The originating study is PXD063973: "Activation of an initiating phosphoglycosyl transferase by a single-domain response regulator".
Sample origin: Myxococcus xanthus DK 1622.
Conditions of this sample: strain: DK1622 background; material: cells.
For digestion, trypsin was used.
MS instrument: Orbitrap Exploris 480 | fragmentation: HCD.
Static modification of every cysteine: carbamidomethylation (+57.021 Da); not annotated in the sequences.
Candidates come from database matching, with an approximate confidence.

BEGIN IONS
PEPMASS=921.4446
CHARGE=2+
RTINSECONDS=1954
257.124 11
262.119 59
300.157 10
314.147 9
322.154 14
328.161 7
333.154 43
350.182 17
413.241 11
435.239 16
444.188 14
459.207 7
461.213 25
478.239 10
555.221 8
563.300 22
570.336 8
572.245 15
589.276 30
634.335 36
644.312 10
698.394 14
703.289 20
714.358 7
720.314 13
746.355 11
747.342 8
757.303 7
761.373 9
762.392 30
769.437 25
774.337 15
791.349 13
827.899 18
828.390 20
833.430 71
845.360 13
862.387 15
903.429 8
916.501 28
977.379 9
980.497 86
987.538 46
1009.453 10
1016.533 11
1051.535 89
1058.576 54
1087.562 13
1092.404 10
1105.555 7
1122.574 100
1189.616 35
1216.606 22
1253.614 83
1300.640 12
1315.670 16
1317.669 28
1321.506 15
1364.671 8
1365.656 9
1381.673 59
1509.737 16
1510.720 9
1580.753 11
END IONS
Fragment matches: 322.15 y(2) | 435.24 y(3) | 563.30 y(4) | 634.34 y(5) | 762.39 y(6) | 833.43 y(7) | 980.50 y(8) | 1051.54 y(9) | 1122.57 y(10) | 1253.61 y(11) | 1381.67 y(12) | 1509.74 y(13) | 262.12 b(2) | 333.15 b(3) | 461.21 b(4) | 589.28 b(5) | 720.31 b(6) | 791.35 b(7) | 862.39 b(8) | 1009.45 b(9) | 570.34 y(5)-CH4SO | 698.39 y(6)-CH4SO | 769.44 y(7)-CH4SO | 916.50 y(8)-CH4SO | 987.54 y(9)-CH4SO | 1058.58 y(10)-CH4SO | 1105.56 y(10)-NH3 | 1189.62 y(11)-CH4SO | 1317.67 y(12)-CH4SO | 444.19 b(4)-NH3 | 572.25 b(5)-NH3 | 703.29 b(6)-NH3 | 845.36 b(8)-NH3 | 257.12 QQ internal | 314.15 NAQ internal | 328.16 AQQ internal
Best hit: FNAQQMAAFAQAQLM(ox)R - near certain
Monoisotopic mass: 1840.8713 Da
Intensity explained: 78%
Bond coverage: 13 of 15
Taxon: Myxococcus xanthus
Precursor neutral mass: 1840.875 Da
Residues the ladder does not order: F1-N2, M15-R16